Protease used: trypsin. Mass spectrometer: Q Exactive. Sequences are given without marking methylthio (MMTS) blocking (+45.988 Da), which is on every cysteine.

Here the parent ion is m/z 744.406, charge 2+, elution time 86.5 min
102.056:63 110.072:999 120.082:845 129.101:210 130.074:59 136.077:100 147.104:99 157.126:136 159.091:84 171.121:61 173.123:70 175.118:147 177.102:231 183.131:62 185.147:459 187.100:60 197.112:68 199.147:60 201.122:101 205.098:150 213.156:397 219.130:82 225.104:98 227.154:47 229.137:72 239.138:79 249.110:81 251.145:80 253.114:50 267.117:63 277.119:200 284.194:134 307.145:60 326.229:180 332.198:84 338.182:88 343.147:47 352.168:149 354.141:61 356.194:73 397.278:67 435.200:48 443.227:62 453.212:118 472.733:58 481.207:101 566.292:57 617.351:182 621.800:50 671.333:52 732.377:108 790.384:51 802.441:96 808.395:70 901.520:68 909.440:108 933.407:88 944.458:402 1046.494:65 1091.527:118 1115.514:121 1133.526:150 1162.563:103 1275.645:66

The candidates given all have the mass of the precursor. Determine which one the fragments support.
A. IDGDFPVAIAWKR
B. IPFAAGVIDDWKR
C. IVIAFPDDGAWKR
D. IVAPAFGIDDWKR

Answer C: IVIAFPDDGAWKR. Matched b and y ions stand at 1 for A, 1 for B, 10 for C and 4 for D.

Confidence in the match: very high
Assignments: 120.082 -> imm F | 159.091 -> imm W | 175.118 -> y1 | 213.156 -> b2 | 284.194 -> int. VIA | 332.198 -> int. IAF | 397.278 -> b4 | 472.733 -> y8++ | 617.351 -> y5 | 732.377 -> y6 | 944.458 -> y8 | 1091.527 -> y9 | 1162.563 -> y10 | 1275.645 -> y11